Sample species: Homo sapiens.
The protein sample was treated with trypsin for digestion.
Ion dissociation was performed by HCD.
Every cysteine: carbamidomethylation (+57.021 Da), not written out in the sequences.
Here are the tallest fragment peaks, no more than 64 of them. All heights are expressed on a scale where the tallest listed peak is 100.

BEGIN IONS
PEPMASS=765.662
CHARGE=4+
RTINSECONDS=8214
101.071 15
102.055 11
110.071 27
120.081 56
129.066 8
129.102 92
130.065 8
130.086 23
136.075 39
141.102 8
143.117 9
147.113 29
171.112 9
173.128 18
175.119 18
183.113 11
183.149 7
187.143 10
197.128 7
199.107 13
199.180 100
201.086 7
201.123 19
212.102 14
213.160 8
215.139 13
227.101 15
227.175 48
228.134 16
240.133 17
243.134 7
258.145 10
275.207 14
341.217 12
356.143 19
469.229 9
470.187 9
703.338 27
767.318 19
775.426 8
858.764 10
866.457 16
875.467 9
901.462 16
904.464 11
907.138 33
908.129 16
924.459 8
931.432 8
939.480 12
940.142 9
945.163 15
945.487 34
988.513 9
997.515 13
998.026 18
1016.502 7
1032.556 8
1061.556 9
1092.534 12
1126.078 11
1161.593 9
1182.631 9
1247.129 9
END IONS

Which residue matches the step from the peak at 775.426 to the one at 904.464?
The two peaks differ by 129.038; this matches glutamate (E), residue mass 129.043.

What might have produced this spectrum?
ILNPEEIEKYVAEIEKEKEENEKKK
Est. probability: 99%

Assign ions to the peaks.
199.180 a2, 129.102 y1-H2O, 227.175 b2, 136.075 imm Y, 907.138 y22³⁺, 147.113 y1, 130.086 y1-NH3, 356.143 internal PEE, 866.457 y14²⁺, 945.163 y23³⁺, 275.207 y2, 997.515 y16²⁺, 341.217 b3, 904.464 y7, 1126.078 y18²⁺, 102.055 imm E, 1182.631 y19²⁺, 988.513 y16-H2O²⁺, 469.229 internal PEEI, 1161.593 y9, 1061.556 y17²⁺, 470.187 internal NPEE, 775.426 y6, 1032.556 y8

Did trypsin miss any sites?
Cleavage was missed after K9, K16, K18, K23 and K24, for a total of 5.